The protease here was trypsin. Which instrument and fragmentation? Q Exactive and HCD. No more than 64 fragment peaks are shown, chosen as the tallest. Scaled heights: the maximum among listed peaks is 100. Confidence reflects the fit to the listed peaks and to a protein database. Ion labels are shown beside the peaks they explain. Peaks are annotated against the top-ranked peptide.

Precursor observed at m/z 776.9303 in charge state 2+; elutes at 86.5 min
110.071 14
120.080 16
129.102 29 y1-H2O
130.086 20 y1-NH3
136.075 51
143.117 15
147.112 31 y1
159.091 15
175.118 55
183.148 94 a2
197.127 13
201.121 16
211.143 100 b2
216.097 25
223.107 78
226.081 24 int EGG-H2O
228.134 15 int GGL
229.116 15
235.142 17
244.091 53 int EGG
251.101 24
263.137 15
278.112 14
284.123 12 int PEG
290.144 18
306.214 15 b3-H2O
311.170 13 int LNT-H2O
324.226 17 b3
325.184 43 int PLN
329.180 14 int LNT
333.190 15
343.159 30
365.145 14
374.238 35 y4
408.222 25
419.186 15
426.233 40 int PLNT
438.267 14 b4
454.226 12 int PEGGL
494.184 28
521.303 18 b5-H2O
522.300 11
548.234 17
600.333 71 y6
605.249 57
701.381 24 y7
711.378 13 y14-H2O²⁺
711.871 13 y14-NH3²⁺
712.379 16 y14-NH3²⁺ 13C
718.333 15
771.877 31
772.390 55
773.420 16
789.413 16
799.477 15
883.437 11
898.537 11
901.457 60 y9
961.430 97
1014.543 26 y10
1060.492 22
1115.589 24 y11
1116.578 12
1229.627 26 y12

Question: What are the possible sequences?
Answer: LPLNTIEATPEGGLK (99%)

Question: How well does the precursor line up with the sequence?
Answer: Referenced to the computed m/z of 776.9327, the error is -3.1 ppm.

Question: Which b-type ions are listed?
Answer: b2, b3 and b4.